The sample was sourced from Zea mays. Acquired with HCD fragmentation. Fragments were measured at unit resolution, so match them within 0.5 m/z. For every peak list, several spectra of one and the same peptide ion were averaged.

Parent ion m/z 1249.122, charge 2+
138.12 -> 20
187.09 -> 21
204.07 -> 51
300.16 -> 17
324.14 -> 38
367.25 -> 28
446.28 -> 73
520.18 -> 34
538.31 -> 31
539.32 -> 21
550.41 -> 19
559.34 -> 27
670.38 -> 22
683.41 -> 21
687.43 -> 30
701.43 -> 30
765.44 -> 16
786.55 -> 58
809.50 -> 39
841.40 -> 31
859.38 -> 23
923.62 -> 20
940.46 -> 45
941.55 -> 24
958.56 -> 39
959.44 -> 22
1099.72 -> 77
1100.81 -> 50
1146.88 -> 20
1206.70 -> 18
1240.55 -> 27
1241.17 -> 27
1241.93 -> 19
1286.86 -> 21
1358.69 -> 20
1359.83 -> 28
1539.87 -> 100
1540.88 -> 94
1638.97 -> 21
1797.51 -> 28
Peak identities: {"204.07": "y2 +GK", "786.55": "y8", "923.62": "y9 +H", "1286.86": "y12 +VYT", "1539.87": "y15 +PGV", "1638.97": "y16 +V", "187.09": "b2 +EG", "324.14": "b3 +H", "538.31": "b5 +VD", "701.43": "b6 +Y", "859.38": "b8 +GT", "958.56": "b9 +V", "520.18": "b5-18", "683.41": "b6-18", "841.40": "b8-18", "940.46": "b9-18", "941.55": "b9-18 isotope", "959.44": "b9 isotope", "1540.88": "y15 isotope"}
Candidate peptides:
1. EGHVDYGTVPGVVYTHPEVASVGK (prob. 0.90)
Mods: none
Elemental formula: C112H169N29O36
Theoretical neutral mass: 2496.2285 Da
Explained intensity: 54%
Bonds covered: 10 of 23
Residues whose order the peaks leave open: E1-G2, V4-D5, G7-T8, P10-V12, V13-T15, P17-V22, G23-K24